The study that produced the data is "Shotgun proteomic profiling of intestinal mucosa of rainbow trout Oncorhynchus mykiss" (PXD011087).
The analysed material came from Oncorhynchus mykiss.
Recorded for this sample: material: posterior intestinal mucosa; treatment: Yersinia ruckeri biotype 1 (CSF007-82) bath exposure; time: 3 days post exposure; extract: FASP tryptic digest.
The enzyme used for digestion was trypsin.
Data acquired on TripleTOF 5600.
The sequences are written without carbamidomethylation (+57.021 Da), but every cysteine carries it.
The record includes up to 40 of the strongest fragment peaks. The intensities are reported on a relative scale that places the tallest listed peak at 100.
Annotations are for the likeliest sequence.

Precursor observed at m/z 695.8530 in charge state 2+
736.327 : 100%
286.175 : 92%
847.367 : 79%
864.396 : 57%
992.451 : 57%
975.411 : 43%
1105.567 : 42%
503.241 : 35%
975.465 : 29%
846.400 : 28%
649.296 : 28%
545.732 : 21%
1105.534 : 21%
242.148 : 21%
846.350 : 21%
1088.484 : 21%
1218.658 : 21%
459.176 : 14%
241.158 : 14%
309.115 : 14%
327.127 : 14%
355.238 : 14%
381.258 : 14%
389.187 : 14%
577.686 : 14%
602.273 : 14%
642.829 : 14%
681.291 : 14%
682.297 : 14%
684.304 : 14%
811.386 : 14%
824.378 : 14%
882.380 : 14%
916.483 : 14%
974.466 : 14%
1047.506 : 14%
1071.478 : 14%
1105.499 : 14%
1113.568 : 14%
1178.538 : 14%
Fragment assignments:
* 649.296 = y5
* 736.327 = y6 +S
* 864.396 = y7 +Q
* 992.451 = y8 +Q
* 1105.534 = y9 +L
* 286.175 = b3 +TAL
* 1113.568 = b10
* 389.187 = y3-NH3
* 847.367 = y7-NH3
* 975.411 = y8-NH3
* 1088.484 = y9-NH3
* 355.238 = int(LLQ)
Suggested sequence: TALLQQSENQMK
Probability correct: 99%
Modifications: none
Formula: C57H99N17O21S
Precursor error: -0.6 ppm
Explained intensity: 52%
Bond coverage: 6 of 11
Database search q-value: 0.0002
Stretches of unproven order: T1-L3, E8-Q10, M11-K12